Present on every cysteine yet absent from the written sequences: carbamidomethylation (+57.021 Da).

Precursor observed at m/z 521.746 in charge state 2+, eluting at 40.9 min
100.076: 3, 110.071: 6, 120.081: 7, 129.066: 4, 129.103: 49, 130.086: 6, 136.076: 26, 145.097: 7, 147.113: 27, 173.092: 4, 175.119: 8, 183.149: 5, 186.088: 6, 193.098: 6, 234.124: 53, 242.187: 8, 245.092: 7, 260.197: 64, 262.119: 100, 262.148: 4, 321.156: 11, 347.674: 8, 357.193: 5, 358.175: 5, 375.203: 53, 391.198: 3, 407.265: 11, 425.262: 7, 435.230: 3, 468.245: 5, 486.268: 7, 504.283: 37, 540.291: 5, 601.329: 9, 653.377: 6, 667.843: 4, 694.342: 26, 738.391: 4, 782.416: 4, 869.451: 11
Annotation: b2 at 129.066, y1-H2O at 129.103, y1-NH3 at 130.086, imm. Y at 136.076, y1 at 147.113, b3 at 186.088, y6(2+) at 347.674, y4 at 468.245, y6 at 694.342
Peptide candidates: {"AGGYPESYAK": 0.99}
Chemical formula: C47H67N11O16
Theoretical neutral mass: 1041.4767 Da
Matched intensity: 25%
Bonds covered: 5 of 9
Precursor neutral mass: 1041.477 Da
Specificity: one end was not made by the enzyme

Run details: The protease here was trypsin. Fragmentation was carried out by HCD.